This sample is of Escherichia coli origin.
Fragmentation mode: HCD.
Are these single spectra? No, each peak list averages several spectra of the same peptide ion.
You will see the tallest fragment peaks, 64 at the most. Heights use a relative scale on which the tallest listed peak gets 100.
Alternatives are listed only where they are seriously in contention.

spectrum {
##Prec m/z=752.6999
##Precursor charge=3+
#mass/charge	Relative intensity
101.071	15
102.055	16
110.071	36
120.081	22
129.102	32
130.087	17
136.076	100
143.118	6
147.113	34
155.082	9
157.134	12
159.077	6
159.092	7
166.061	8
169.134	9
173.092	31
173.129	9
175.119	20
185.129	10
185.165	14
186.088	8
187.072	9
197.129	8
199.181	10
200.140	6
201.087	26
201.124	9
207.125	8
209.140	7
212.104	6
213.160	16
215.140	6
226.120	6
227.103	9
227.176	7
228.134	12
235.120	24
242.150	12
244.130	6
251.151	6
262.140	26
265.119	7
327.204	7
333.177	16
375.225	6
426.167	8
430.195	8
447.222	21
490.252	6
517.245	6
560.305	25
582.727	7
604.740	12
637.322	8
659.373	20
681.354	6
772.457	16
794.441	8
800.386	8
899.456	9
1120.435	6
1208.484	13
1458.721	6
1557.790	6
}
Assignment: LQM[+15.9949]QQLQQN[+0.9840]N[+0.9840]IVYFDLDK, firm
Modified residues: oxidation on M3, deamidation on N9 and deamidation on N10 | Formula: C99H154N24O34S | Theoretical neutral mass: 2255.0780 Da | Matched intensity: 36% | Cleavages seen: 9 of 17 | Residues the ladder does not order: L1-Q2, M3-Q4, Q5-I11
Fragment ions: 101.071 imm Q | 120.081 imm F | 129.102 y1-18 | 130.087 y1-17 | 136.076 imm Y | 147.113 y1 | 242.150 b2 | 244.130 y2-18 | 262.140 y2 | 375.225 y3 | 426.167 internal YFD | 490.252 y4 | 517.245 b4 | 637.322 y5 | 800.386 y6 | 899.456 y7